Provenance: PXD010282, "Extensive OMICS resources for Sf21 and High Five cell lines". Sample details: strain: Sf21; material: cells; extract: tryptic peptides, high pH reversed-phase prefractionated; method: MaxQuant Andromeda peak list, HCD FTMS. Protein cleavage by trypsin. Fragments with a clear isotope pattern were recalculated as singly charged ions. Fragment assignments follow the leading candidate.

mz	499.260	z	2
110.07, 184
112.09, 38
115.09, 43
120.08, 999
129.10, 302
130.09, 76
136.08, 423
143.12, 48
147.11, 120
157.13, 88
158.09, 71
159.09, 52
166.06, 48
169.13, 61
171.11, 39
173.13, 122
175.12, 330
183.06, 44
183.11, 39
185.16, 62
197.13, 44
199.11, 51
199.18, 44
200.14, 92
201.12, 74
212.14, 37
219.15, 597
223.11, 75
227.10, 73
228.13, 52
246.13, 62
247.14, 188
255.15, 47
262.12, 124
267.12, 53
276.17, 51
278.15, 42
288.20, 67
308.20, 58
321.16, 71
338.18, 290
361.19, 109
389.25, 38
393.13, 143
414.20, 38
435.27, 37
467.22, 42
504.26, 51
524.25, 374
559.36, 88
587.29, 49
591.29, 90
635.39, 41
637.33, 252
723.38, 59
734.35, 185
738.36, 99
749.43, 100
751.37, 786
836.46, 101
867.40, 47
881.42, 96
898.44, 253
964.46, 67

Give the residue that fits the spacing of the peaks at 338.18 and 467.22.
Observed 129.04, residue mass 129.04, matched to glutamate (E).

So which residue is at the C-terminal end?
Arginine, symbol R.

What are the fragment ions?
- 175.12: y1
- 338.18: y2
- 467.22: y3
- 524.25: y4
- 637.33: y5
- 751.37: y6
- 898.44: y7
- 247.14: b2
- 361.19: b3
- 158.09: y1-NH3
- 321.16: y2-NH3
- 734.35: y6-NH3
- 881.42: y7-NH3
- 219.15: a2
- 143.12: int(LG-CO)
- 171.11: int(LG)
- 200.14: int(NL-CO)
- 228.13: int(NL)
- 262.12: int(FN)
- 414.20: int(NLGE)
- 112.09: immonium R-NH3
- 120.08: immonium F
- 136.08: immonium Y

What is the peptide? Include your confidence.
#1 VFNLGEYR: 99%